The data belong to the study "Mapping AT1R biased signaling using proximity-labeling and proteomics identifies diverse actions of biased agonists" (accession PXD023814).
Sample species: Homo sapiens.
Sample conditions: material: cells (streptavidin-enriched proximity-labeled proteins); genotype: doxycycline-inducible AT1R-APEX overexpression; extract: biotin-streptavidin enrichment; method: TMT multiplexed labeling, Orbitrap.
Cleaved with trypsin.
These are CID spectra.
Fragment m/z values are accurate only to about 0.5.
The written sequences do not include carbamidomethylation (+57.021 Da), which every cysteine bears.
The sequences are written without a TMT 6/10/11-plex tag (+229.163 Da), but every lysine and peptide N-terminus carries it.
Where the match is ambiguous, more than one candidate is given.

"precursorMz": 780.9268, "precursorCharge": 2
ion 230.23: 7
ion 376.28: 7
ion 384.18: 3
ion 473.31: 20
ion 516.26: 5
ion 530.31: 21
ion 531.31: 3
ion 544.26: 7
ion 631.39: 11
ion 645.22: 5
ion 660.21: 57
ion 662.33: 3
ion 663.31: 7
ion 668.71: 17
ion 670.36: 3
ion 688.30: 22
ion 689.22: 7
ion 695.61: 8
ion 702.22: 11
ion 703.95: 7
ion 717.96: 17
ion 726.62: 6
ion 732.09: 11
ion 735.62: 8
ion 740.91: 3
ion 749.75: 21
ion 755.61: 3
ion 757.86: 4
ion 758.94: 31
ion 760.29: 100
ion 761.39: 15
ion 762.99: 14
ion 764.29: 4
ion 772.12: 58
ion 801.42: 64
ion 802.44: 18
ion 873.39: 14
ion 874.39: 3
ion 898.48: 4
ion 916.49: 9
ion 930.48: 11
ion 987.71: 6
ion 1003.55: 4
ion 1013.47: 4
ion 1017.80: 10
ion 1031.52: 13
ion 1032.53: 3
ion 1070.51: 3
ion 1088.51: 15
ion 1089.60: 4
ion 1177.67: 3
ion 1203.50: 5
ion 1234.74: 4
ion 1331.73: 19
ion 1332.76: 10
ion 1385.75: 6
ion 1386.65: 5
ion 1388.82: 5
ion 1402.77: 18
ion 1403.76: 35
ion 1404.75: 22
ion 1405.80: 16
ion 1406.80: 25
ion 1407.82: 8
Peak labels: 760.29 -> b5 | 801.42 -> y6 | 772.12 -> precursor-H2O++ | 688.30 -> y5 | 530.31 -> y3 | 473.31 -> y2 | 802.44 -> y6 iso1 | 761.39 -> b5 iso1 | 1088.51 -> b9 | 873.39 -> b6 | 1031.52 -> b8 | 631.39 -> y4 | 930.48 -> b7 | 916.49 -> y7 | 689.22 -> y5 iso1 | 544.26 -> b3 | 376.28 -> y1 | 516.26 -> a3 | 645.22 -> b4 | 1013.47 -> b8-H2O | 1089.60 -> b9 iso1 | 1234.74 -> y10 | 898.48 -> y7-H2O | 1003.55 -> a8 | 1032.53 -> b8 iso1 | 384.18 -> b2 | 1070.51 -> b9-H2O | 1177.67 -> y9 | 531.31 -> y3 iso1 | 670.36 -> y5-H2O | 874.39 -> b6 iso1
First choice: PGCTDLGTGPK
Posterior probability: 0.99
Competing matches: n/a
Modifications: only the fixed ones; Formula: C61[13C]8H115N15[15N]2O21S; Calculated mass: 1559.8383 Da; Error: +0.5 ppm; Measured neutral mass: 1559.839 Da